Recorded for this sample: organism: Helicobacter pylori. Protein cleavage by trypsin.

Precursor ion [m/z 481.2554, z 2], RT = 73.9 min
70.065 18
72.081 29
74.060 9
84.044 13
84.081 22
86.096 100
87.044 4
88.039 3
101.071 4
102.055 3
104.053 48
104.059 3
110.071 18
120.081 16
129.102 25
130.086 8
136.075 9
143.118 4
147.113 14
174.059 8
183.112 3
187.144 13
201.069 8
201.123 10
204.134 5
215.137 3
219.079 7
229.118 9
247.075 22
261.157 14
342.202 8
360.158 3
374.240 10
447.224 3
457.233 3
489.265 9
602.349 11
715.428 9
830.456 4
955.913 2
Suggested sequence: MDILDLNK (prob. 99%)
Formula: C41H72N10O14S
Precursor error: +1.3 ppm
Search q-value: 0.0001
Precursor neutral mass: 960.496 Da
Peak identities: 147.113 (y1), 261.157 (y2), 374.240 (y3), 489.265 (y4), 602.349 (y5), 715.428 (y6), 830.456 (y7), 247.075 (b2), 360.158 (b3), 129.102 (y1-H2O), 130.086 (y1-NH3), 219.079 (a2), 201.123 (DI-CO internal), 229.118 (DI internal), 342.202 (DIL internal), 84.081 (K-NH3 immonium), 86.096 (L/I immonium), 88.039 (D immonium), 104.053 (M immonium)